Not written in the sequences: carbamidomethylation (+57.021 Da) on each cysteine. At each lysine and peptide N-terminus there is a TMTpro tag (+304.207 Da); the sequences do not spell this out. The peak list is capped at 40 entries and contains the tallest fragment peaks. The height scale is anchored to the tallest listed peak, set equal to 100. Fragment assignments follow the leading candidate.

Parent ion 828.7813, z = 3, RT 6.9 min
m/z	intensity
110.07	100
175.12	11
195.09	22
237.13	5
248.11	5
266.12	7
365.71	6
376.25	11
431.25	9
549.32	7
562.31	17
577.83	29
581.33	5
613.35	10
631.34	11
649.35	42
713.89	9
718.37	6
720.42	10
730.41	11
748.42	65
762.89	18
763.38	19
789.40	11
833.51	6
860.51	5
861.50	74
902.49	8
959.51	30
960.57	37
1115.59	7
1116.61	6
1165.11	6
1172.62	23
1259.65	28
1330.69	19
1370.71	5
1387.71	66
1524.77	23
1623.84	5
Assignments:
| m/z | ion |
|---|---|
| 110.07 | immonium H |
| 175.12 | y1 |
| 195.09 | internal-HG |
| 237.13 | internal-VH |
| 266.12 | internal-HGA |
| 376.25 | b1 |
| 549.32 | b8^2+ |
| 562.31 | b3 |
| 577.83 | b9^2+ |
| 613.35 | b10^2+ |
| 631.34 | b4-H2O |
| 649.35 | b4 |
| 713.89 | b13^2+ |
| 718.37 | y6 |
| 720.42 | a5 |
| 730.41 | b5-H2O |
| 748.42 | b5 |
| 762.89 | y16^2+ |
| 763.38 | y16^2+ iso1 |
| 789.40 | y7 |
| 833.51 | a6 |
| 861.50 | b6 |
| 902.49 | y8 |
| 959.51 | y9 |
| 960.57 | b7 |
| 1115.59 | y11 |
| 1172.62 | y12 |
| 1259.65 | y13 |
| 1330.69 | y14 |
| 1387.71 | y15 |
| 1524.77 | y16 |
| 1623.84 | y17 |
Candidates, best first:
- AGESVLVHGASGGVGLAACQIAR: 0.99
Mods: only the fixed ones
Intensity explained: 94%
Protein: Quinone oxidoreductase (CRYZ, Q08257)
Residues: 148-170
Species: Homo sapiens
Order taken from the database: G2-E3, A18-A22

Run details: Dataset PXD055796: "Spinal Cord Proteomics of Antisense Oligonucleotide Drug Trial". The sample was taken from Homo sapiens. Proteins were digested with trypsin. For these measurements the instrument was Orbitrap Astral and fragmentation was done by HCD.